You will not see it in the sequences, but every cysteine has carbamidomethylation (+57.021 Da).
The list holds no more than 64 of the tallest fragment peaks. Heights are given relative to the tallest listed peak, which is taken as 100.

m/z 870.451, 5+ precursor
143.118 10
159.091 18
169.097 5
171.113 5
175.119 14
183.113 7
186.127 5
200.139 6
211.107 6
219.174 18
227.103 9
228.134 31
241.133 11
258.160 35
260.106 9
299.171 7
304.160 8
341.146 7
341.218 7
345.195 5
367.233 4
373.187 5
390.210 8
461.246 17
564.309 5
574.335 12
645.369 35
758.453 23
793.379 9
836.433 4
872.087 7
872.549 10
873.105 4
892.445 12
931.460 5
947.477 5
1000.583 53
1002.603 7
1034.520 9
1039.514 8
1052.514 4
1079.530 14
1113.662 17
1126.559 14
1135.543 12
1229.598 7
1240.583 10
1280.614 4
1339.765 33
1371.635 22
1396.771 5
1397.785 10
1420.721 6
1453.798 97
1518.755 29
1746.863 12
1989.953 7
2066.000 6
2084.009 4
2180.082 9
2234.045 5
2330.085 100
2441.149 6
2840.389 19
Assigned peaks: 175.119 is y1, 304.160 is y2, 1518.755 is y12, 1746.863 is y14, 931.460 is y15(2+), 1989.953 is y16, 1052.514 is y17(2+), 2330.085 is y19, 1229.598 is y20(2+), 2840.389 is y24, 1420.721 is y24(2+), 947.477 is y24(3+), 228.134 is b2, 341.218 is b3, 2441.149 is y20-NH3, 211.107 is b2-NH3, 200.139 is a2, 299.171 is NLA internal, 341.146 is PEN internal, 159.091 is imm W
Best match: LNLAFVANLFNKYPALTKPENQDIDWTLLEGETREER
Conf.: good
Modified residues: none | Calculated monoisotopic mass: 4347.2176 Da | Intensity explained: 33% | From protein: Plastin-3 (PLS3, P13797) | Location: 365-401 | Precursor neutral mass: 4347.219 Da | Stretches of unproven order: L1-N2, A4-Y13, P14-T17, P19-E20, I24-D25, W26-E35

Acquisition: The sample was prepared from Homo sapiens. Conditions of this sample: material: kidney glomeruli (laser-microdissected, FFPE biopsy); clinical group: membranous nephropathy. The enzyme used for digestion was trypsin. Instrument | Q Exactive.